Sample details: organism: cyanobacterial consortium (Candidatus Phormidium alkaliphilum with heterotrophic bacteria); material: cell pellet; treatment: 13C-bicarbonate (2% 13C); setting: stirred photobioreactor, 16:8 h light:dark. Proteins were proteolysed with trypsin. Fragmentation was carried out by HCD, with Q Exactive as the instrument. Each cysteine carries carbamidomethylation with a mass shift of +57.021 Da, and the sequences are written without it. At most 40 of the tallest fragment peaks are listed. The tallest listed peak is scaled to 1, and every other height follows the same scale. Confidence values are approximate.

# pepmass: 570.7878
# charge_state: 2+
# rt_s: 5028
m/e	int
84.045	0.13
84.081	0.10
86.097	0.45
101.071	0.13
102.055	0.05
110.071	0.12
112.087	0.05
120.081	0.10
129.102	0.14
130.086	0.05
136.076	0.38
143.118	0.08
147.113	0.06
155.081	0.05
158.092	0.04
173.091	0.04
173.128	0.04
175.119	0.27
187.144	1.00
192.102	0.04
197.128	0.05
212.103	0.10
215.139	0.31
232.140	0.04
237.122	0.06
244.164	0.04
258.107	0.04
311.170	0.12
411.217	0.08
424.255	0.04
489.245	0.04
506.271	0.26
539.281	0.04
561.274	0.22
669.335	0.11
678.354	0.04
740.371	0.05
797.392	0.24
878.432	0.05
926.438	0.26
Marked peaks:
y1	175.12
y4	506.27
y5	669.34
y6	740.37
y7	797.39
y8	926.44
b2	215.14
y1-NH3	158.09
y4-NH3	489.25
b2-H2O	197.13
a2	187.14
int. EGA	258.11
imm E-H2O	84.05
imm L/I	86.10
imm E	102.06
imm R-NH3	112.09
imm Y	136.08
Hits:
  TLEGAYPAYR, 0.99
Formula: C52H77N13O16 | Mass error: -0.1 ppm | Intensity explained: 68% | Bonds covered: 6 of 9 | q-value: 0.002 | Order not fixed by the main ion series: T1-L2, P7-Y9